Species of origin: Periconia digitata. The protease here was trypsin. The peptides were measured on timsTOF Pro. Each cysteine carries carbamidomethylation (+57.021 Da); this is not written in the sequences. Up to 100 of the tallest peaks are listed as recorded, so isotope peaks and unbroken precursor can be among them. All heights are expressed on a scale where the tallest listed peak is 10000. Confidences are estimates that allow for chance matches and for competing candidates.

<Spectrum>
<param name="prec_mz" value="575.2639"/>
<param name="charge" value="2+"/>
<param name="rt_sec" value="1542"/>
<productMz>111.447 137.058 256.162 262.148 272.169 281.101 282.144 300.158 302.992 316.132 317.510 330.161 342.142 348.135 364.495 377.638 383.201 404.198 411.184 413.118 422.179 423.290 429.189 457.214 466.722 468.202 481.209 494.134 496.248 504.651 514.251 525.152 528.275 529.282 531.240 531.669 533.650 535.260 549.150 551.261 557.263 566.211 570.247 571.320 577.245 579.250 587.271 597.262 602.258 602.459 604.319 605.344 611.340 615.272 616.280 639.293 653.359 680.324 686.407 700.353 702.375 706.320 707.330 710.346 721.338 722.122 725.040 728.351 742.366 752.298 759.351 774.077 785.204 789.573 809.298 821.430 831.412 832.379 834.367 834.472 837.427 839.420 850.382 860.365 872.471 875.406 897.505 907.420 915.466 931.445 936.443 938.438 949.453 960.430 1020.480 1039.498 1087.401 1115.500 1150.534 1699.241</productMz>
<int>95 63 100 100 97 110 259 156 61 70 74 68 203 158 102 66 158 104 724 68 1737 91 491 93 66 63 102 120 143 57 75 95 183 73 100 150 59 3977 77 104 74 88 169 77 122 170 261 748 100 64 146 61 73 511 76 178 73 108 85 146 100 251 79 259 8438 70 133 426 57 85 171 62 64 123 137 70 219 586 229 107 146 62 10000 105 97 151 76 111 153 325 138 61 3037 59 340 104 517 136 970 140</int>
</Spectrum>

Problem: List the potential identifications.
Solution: EAVEWLCSR, 0.99

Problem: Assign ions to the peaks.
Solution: 262.148 [y2] | 422.179 [y3] | 535.260 [y4] | 721.338 [y5] | 850.382 [y6] | 949.453 [y7] | 1020.480 [y8] | 300.158 [b3] | 429.189 [b4] | 615.272 [b5] | 728.351 [b6] | 832.379 [y6-H2O] | 931.445 [y7-H2O] | 466.722 [y7-NH3++] | 282.144 [b3-H2O] | 411.184 [b4-H2O] | 597.262 [b5-H2O] | 710.346 [b6-H2O] | 528.275 [internal-VEWL] | 529.282 [internal-VEWL 13C] | 616.280 [b5 13C]